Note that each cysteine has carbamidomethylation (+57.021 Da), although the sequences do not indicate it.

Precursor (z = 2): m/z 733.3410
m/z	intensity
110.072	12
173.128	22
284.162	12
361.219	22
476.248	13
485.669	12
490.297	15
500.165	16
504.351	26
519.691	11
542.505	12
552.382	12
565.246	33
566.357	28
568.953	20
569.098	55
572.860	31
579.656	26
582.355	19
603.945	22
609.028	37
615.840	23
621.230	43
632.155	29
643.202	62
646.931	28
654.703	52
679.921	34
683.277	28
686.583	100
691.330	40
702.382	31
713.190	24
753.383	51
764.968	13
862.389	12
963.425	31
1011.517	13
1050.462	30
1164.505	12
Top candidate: VTTNSTEQEDVSR
Conf.: 0.90
Mods: none
Error: -1.2 ppm
Bond coverage: 6 of 12
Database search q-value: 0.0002
Taxon: Trypanosoma brucei
Order taken from the database: V1-T3, E7-E9, V11-R13
Annotation: 173.128 = a2, 284.162 = b3-H2O, 361.219 = y3, 476.248 = y4, 862.389 = y7, 963.425 = y8, 1050.462 = y9, 1164.505 = y10

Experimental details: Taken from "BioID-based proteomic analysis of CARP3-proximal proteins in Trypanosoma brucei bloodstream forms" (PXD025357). Sample origin: Trypanosoma brucei. The sample: material: cells; time: bloodstream form. Proteins were cut into peptides with trypsin. Acquisition was done on Q Exactive. Processing: isotope clusters collapsed and converted to charge 1; other peaks left as measured.